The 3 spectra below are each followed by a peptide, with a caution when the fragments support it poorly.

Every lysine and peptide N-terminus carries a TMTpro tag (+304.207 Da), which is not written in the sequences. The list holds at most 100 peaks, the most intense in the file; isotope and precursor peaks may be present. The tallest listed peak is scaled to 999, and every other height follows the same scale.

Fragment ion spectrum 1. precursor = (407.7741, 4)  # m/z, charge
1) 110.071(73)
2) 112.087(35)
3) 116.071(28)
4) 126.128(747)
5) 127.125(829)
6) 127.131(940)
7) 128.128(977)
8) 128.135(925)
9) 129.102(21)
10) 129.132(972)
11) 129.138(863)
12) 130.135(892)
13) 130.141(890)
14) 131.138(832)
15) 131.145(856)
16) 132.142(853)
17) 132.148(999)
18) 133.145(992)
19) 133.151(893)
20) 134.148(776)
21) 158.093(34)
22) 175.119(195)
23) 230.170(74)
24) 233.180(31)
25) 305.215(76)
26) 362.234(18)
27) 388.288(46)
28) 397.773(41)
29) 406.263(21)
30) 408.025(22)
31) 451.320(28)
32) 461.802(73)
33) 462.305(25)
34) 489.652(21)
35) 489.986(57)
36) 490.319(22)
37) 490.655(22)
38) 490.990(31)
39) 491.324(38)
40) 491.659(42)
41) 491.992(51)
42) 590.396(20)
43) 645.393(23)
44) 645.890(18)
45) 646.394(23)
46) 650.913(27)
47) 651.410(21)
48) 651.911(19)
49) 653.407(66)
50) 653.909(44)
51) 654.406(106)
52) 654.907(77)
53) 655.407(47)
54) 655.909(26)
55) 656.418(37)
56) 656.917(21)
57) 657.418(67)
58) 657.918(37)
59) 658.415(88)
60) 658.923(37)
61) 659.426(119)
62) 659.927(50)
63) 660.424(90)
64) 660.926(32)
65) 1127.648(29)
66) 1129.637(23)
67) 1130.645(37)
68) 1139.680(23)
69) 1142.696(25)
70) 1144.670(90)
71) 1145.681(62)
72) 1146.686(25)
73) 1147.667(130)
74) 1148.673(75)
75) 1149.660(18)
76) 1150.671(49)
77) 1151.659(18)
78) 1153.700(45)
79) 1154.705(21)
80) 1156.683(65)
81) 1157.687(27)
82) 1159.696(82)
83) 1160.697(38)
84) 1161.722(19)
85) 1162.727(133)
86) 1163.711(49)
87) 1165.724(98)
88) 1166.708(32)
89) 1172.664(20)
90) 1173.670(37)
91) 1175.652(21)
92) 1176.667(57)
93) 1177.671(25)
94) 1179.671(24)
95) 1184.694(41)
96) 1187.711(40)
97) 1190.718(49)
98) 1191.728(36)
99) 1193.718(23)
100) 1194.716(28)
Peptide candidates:
- GKAGVKR: 0.90
Neutral mass: 1627.067 Da
Peak labels:
m/z 112.087: immonium R-NH3
m/z 126.128: reporter
m/z 127.125: reporter
m/z 127.131: reporter
m/z 128.128: reporter
m/z 128.135: reporter
m/z 129.132: reporter
m/z 129.138: reporter
m/z 130.135: reporter
m/z 130.141: reporter
m/z 131.138: reporter
m/z 131.145: reporter
m/z 132.142: reporter
m/z 132.148: reporter
m/z 133.145: reporter
m/z 133.151: reporter
m/z 134.148: reporter
m/z 158.093: y1-NH3
m/z 175.119: y1
m/z 305.215: tag ion
m/z 362.234: b1
m/z 397.773: b2(2+)
m/z 461.802: b4(2+)
m/z 462.305: b4(2+) 13C
m/z 590.396: y2-NH3

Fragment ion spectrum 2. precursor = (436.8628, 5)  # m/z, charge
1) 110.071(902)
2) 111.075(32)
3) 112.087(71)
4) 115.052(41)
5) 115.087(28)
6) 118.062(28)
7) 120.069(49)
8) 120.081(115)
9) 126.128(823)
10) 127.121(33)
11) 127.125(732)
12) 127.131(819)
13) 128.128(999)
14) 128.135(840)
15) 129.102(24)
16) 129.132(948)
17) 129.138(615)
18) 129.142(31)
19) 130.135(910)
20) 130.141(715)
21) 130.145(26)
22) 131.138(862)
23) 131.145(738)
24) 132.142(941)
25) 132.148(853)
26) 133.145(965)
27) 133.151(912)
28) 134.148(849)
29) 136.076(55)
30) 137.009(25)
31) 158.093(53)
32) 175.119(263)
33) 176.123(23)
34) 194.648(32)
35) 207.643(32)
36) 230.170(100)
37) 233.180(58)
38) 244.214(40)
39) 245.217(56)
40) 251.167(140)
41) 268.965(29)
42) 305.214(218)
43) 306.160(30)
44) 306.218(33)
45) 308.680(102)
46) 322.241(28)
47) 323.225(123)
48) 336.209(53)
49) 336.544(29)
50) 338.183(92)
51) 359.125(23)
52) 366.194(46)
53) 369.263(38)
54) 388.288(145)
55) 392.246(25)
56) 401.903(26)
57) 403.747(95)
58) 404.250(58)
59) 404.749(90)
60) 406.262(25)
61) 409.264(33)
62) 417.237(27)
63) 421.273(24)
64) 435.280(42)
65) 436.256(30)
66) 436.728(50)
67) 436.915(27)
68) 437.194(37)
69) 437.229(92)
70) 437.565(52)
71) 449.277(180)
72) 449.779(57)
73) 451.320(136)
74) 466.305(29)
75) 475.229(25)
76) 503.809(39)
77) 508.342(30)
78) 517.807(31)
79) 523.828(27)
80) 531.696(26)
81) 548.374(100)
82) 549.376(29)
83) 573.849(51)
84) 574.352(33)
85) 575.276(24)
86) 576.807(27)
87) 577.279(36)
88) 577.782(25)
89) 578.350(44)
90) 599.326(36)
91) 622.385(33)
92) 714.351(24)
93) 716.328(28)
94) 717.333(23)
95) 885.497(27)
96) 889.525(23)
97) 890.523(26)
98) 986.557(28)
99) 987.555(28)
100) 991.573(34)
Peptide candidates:
- KCGHTNNLRPK: 0.99
Neutral mass: 2179.278 Da
Peak labels:
m/z 110.071: immonium H
m/z 111.075: immonium H 13C
m/z 112.087: immonium R-NH3
m/z 126.128: reporter
m/z 127.121: reporter
m/z 127.125: reporter
m/z 127.131: reporter
m/z 128.128: reporter
m/z 128.135: reporter
m/z 129.132: reporter
m/z 129.138: reporter
m/z 129.142: reporter
m/z 130.135: reporter
m/z 130.141: reporter
m/z 130.145: reporter
m/z 131.138: reporter
m/z 131.145: reporter
m/z 132.142: reporter
m/z 132.148: reporter
m/z 133.145: reporter
m/z 133.151: reporter
m/z 134.148: reporter
m/z 305.214: tag ion
m/z 306.218: tag ion 13C
m/z 369.263: b1(2+)
m/z 417.237: b6(3+)
m/z 449.277: b3(2+)
m/z 449.779: b3(2+) 13C
m/z 451.320: y1
m/z 466.305: y5(2+)
m/z 517.807: b4(2+)
m/z 548.374: y2
m/z 549.376: y2 13C
m/z 573.849: y7(2+)
m/z 574.352: y7(2+) 13C

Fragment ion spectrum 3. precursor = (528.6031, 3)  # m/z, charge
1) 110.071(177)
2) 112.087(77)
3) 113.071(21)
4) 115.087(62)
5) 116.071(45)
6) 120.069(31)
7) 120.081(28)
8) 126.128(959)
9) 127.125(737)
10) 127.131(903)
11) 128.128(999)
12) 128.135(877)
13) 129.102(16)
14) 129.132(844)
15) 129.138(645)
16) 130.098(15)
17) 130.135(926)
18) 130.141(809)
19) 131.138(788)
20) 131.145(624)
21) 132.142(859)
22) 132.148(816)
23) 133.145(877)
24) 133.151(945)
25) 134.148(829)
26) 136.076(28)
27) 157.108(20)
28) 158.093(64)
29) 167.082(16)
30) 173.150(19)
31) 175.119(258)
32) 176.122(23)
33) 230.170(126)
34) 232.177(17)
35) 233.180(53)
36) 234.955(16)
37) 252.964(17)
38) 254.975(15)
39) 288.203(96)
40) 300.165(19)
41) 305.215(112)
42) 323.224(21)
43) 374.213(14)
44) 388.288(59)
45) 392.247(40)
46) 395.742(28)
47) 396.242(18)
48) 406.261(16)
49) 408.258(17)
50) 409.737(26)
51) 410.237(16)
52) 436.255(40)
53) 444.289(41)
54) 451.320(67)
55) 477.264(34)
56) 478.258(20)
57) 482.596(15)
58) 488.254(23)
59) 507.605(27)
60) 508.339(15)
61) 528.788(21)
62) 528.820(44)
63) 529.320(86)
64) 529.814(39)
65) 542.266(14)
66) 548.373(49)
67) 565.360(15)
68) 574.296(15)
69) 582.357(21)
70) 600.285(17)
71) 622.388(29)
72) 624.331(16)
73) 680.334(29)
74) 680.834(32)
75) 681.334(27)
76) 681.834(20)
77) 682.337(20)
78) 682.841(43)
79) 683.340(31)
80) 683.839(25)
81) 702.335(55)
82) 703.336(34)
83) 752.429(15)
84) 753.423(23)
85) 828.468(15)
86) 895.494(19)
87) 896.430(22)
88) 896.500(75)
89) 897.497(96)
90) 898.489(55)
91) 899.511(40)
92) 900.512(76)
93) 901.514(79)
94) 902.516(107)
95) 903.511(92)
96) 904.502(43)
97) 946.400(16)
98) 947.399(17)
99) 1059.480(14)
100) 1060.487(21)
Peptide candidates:
- RIEDM(+15.99)MNQAR: 0.80
- RIEDMM(+15.99)NQAR: 0.10
Neutral mass: 1582.787 Da
Peak labels, assuming the first:
m/z 112.087: immonium R-NH3
m/z 126.128: reporter
m/z 127.125: reporter
m/z 127.131: reporter
m/z 128.128: reporter
m/z 128.135: reporter
m/z 129.132: reporter
m/z 129.138: reporter
m/z 130.135: reporter
m/z 130.141: reporter
m/z 131.138: reporter
m/z 131.145: reporter
m/z 132.142: reporter
m/z 132.148: reporter
m/z 133.145: reporter
m/z 133.151: reporter
m/z 134.148: reporter
m/z 157.108: y1-H2O
m/z 158.093: y1-NH3
m/z 175.119: y1
m/z 176.122: y1 13C
m/z 305.215: tag ion
m/z 374.213: y3
m/z 409.737: b4(2+)
m/z 410.237: b4(2+) 13C
m/z 488.254: y4
m/z 702.335: y6-CH4SO
m/z 703.336: y6-CH4SO 13C
m/z 946.400: y8-CH4SO
m/z 947.399: y8-CH4SO 13C
m/z 1059.480: y9-CH4SO

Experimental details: The specimen is from Homo sapiens. Experimental condition: strain: LNCaP; material: nuclear lysate. Peptides were produced with trypsin as the protease. Fragmentation by HCD; spectra measured on Orbitrap Exploris 480.